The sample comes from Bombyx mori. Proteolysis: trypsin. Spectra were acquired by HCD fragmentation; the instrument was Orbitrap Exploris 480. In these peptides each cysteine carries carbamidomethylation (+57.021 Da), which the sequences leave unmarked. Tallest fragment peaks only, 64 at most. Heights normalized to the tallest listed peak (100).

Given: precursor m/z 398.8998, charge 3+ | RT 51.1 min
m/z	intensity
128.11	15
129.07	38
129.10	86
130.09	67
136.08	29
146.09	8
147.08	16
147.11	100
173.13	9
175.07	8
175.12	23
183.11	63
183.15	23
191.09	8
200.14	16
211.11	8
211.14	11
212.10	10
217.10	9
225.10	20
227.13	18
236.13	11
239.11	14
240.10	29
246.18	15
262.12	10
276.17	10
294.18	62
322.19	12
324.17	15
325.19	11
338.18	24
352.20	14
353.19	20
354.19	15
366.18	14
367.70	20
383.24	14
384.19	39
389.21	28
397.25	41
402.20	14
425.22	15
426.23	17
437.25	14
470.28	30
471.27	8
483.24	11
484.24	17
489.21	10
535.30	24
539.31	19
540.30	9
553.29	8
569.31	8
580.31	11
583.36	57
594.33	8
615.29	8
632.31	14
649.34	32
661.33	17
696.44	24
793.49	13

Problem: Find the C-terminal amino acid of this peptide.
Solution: Lysine, written K.

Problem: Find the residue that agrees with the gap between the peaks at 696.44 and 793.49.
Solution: Spacing 97.05 -> proline (P), residue mass 97.05.

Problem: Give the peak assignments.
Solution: {"y1-H2O": 129.10, "y1-NH3": 130.09, "y1": 147.11, "a2": 200.14, "b2-NH3": 211.11, "y4-NH3++": 227.13, "y2": 246.18, "y8+++": 294.18, "SHV internal": 324.17, "LSH internal": 338.18, "y3": 383.24, "b4-H2O": 384.19, "y7++": 397.25, "b4": 402.20, "LSHV internal": 437.25, "y5": 583.36, "b6-H2O": 594.33, "y6": 696.44, "y7": 793.49}

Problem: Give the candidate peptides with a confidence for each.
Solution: QVSSPLLSHVK - 99%